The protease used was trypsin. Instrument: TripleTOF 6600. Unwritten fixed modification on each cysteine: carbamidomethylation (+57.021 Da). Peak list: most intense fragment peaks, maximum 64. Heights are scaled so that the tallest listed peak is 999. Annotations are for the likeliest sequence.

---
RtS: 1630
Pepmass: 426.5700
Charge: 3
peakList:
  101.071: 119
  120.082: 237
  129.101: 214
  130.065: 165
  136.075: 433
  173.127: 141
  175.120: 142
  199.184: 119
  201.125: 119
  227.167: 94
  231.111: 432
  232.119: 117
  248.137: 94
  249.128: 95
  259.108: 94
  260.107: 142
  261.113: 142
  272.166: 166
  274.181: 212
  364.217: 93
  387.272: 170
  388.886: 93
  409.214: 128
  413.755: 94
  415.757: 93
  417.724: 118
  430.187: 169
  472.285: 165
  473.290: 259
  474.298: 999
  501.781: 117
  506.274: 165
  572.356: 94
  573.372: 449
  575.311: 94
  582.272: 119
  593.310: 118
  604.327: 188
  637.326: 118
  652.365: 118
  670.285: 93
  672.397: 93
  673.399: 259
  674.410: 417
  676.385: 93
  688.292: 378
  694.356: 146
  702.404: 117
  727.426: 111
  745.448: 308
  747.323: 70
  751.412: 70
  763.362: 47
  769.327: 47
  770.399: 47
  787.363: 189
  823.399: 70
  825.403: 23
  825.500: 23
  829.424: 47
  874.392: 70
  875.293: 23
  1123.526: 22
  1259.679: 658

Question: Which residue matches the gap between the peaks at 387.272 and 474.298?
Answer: Delta = 87.026; match: serine (S) (residue mass 87.032).

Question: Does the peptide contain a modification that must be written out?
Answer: Negative.

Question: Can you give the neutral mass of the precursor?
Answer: Using (m/z − 1.00728) × 3, the mass is 1276.688 Da.

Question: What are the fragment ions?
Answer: y(1) +R (175.120); y(3) +IV (387.272); y(4) +S (474.298); y(5) +V (573.372); y(6) +E (702.404); y(7)²⁺ +K (415.757); y(9)²⁺ +GD (501.781); y(10)²⁺ +F (575.311); b(2)-NH3 (259.108); b(6)-NH3 (688.292); b(7)-NH3 (787.363); b(8)-NH3 (874.392); a(1) (101.071); a(2) (248.137); imm(F) (120.082)

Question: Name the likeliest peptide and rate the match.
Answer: QFGDKEVSIVR
Confidence: 90%
Also possible: n/a

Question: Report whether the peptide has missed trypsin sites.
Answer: 1, on the C-terminal side of K5.

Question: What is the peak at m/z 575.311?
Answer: That's y(10)²⁺ at m/z 575.311, in other words the last 10 residues (FGDKEVSIVR), charge 2+.

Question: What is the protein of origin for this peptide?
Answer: Fatty acid-binding protein (A0A1Z5KXG6), residues 95 to 105.